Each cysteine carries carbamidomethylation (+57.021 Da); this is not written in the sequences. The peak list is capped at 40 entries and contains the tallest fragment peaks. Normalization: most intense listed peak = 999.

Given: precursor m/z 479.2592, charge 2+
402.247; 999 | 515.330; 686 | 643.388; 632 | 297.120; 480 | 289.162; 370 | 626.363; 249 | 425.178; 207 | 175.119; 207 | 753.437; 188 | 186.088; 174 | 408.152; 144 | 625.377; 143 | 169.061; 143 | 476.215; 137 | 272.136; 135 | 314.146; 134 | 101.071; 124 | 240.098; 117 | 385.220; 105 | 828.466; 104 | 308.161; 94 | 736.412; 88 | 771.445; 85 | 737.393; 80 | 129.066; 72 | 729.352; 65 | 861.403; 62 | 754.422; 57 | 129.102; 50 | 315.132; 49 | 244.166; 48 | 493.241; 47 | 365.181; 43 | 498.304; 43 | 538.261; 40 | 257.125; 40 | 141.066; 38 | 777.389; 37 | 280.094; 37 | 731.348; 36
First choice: EGQQILNR
Match probability: 99%
Alternative assignments: none found
Molecular formula: C39H68N14O14 | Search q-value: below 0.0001 | Order not shown by the fragments: none
Annotation:
- y_3, 402.247
- y_4, 515.330
- y_5, 643.388
- b_3-H2O, 297.120
- y_2, 289.162
- y_5-NH3, 626.363
- b_4-H2O, 425.178
- y_1, 175.119
- int GQ, 186.088
- b_2-H2O, 169.061
- y_2-NH3, 272.136
- int GQQ, 314.146
- imm(Q), 101.071
- y_3-NH3, 385.220
- y_7, 828.466
- y_6, 771.445
- y_6-NH3, 754.422
- b_3, 315.132
- y_4-NH3, 498.304
- b_5-H2O, 538.261
- int QQ, 257.125

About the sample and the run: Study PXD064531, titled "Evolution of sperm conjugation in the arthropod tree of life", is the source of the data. Sample details: organism: Cuerna striata; material: spermatostyles (pooled from several males); extract: SDS-PAGE gel slice, in-gel tryptic digest; fraction: gel slice 2. Proteins were proteolysed with trypsin. The instrument in this experiment was Orbitrap Fusion Lumos.